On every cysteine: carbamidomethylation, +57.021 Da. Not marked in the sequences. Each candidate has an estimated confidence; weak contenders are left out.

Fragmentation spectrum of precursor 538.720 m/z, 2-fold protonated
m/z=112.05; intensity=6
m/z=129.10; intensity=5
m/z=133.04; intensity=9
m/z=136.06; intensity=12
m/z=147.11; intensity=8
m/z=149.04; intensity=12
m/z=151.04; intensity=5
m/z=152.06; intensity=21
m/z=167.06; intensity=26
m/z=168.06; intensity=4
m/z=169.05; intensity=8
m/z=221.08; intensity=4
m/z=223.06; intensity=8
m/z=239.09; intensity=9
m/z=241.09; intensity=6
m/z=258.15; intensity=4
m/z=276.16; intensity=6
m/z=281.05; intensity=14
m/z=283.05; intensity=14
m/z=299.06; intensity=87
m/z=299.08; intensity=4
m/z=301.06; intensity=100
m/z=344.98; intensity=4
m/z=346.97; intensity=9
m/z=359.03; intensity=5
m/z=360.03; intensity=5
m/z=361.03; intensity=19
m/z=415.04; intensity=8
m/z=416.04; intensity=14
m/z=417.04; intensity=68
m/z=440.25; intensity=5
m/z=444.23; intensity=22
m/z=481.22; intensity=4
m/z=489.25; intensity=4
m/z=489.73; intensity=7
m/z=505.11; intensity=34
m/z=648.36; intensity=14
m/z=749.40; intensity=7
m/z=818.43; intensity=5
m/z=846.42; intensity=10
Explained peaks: -
First choice: no peptide assigned
Precursor neutral mass: 1075.425 Da

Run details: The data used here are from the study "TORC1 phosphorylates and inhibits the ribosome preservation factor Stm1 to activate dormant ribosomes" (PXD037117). Species in the dataset: Saccharomyces cerevisiae and Homo sapiens. The sample: extract: phosphopeptides (Fe(III)-IMAC enrichment). Instrument: Orbitrap Fusion Lumos.